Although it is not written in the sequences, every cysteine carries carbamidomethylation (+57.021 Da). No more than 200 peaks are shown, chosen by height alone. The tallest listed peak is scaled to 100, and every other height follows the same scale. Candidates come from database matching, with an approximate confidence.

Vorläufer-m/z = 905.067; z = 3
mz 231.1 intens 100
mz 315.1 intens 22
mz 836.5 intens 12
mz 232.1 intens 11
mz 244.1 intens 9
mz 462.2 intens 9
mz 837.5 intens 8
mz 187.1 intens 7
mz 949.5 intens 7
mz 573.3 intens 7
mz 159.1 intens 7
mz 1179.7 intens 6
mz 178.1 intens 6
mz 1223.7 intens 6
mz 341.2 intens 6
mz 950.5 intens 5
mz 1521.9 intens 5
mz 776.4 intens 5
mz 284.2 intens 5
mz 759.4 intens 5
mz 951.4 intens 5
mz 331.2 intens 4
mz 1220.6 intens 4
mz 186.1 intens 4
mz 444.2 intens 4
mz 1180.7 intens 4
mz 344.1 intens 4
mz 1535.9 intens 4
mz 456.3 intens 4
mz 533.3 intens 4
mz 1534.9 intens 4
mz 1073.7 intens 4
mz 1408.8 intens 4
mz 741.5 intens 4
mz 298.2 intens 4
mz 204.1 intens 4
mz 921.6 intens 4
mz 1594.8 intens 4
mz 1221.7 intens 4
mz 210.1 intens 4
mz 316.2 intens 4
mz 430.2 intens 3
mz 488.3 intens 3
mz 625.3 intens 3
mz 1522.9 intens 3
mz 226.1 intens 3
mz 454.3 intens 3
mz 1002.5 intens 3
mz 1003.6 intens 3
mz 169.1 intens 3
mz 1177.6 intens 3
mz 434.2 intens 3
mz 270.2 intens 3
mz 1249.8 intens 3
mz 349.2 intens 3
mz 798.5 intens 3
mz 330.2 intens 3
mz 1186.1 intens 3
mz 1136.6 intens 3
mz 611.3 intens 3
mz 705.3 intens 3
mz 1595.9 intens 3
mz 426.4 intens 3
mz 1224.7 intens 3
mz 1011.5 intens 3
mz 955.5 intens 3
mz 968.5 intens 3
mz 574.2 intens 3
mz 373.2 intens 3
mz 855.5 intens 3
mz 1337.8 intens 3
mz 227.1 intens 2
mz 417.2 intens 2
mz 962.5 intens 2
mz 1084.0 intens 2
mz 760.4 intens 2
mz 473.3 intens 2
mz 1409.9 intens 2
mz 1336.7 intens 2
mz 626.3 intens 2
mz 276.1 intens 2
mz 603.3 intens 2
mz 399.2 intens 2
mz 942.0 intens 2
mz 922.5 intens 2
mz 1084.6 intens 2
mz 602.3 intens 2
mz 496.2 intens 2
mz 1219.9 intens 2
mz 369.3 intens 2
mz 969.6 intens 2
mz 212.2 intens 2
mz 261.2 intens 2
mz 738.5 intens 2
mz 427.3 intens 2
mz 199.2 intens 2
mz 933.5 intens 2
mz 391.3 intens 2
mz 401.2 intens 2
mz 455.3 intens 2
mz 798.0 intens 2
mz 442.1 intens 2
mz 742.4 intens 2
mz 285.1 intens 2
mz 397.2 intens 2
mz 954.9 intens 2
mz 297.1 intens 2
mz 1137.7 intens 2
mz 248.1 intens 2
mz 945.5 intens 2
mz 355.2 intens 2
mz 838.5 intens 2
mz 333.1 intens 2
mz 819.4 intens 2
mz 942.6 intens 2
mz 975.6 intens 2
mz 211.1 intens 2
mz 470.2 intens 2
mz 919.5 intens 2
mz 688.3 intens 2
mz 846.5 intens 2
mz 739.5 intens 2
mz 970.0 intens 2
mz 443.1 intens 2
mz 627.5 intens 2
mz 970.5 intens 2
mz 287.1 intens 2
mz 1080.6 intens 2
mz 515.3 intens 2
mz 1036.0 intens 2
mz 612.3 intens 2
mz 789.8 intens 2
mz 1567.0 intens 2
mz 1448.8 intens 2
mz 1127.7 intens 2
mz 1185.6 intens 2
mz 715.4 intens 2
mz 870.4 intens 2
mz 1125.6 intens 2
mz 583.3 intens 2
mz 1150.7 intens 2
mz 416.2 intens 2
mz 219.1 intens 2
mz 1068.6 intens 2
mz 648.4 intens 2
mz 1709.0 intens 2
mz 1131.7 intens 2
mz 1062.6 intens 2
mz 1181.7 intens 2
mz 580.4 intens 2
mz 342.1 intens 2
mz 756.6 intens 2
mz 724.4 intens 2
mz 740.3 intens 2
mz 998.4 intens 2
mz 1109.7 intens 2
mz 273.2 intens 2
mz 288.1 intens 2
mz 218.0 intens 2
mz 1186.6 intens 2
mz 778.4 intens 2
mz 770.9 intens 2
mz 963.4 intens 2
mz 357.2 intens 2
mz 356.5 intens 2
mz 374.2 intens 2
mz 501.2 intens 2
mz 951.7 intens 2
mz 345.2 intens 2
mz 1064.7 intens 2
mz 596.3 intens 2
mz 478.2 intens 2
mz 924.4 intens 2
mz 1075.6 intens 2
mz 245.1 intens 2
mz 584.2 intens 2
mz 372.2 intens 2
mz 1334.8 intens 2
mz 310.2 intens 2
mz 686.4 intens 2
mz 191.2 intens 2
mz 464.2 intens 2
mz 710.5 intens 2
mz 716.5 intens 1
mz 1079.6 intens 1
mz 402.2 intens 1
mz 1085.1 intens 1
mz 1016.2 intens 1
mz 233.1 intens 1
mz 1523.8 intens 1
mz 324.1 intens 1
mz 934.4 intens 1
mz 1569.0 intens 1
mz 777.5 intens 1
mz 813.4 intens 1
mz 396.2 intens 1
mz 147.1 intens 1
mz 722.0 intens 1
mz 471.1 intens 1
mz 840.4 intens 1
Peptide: ADQFANEWGQSGKDPNHFGPADLPD
How sure: 90%
PTMs: none | Calculated monoisotopic mass: 2712.1841 Da | Bonds covered: 10 of 24 | Cleavage: one end was not made by the enzyme
Assignments: 169.1: b2-18; 187.1: b2; 231.1: y2; 297.1: b3-18; 315.1: b3; 344.1: y3; 444.2: b4-18; 462.2: b4; 533.3: b5; 776.4: b7; 777.5: b7 13C; 942.0: b17^2; 962.5: b8; 963.4: b8 13C; 968.5: y9

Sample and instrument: The digesting enzyme was trypsin. Precursors were fragmented using HCD. Fragment masses are of low resolution, good to about 0.5 m/z.